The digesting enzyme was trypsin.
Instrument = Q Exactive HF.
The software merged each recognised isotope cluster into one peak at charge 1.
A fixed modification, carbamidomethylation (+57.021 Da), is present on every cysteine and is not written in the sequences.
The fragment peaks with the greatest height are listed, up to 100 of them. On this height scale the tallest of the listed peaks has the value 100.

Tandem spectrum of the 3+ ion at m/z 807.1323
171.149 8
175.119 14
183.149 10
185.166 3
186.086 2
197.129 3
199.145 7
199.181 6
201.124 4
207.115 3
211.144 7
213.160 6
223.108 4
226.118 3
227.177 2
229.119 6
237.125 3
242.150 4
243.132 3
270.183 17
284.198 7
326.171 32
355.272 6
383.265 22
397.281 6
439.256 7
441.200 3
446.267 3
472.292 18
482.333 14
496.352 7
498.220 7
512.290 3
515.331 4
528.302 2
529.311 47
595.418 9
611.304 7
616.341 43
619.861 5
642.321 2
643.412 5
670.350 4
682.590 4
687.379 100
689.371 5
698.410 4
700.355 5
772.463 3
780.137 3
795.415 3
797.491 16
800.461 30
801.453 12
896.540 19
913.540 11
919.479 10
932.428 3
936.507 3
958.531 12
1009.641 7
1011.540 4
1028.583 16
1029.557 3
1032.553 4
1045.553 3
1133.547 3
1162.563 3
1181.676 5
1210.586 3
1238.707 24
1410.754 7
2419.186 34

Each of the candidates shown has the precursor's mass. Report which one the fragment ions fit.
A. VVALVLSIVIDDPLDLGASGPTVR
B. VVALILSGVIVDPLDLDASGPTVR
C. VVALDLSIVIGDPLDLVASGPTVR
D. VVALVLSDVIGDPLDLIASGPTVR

It's D: VVALVLSDVIGDPLDLIASGPTVR. Looking at matched b and y ions, we get 10 for A, 9 for B, 9 for C and 20 for D.

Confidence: very strong, 99%
Marked peaks: 687.38: y7+; 529.31: y5+; 616.34: y6+; 326.17: int. DPL; 800.46: y8+; 1238.71: y12+; 383.27: b4+; 896.54: b9+; 472.29: y4+; 270.18: b3+; 797.49: b8+; 1028.58: y10+; 482.33: b5+; 175.12: y1+; 801.45: precursor-NH3+++; 913.54: y9+; 183.15: int. PL-CO; 595.42: b6+; 171.15: a2+; 199.15: b2+; 1009.64: b10+; 439.26: int. PLDL; 1410.75: y14+; 284.20: int. VAL; 211.14: int. PL; 199.18: int. LI-CO; 213.16: int. LV; 229.12: int. LD; 355.27: a4+; 397.28: int. ALVL; 619.86: y12++; 1181.68: b12+; 201.12: int. LS; 670.35: y7-NH3+; 1011.54: y10-NH3+; 441.20: int. DPLD; 512.29: y5-NH3+; 185.17: int. LV-CO; 227.18: int. LI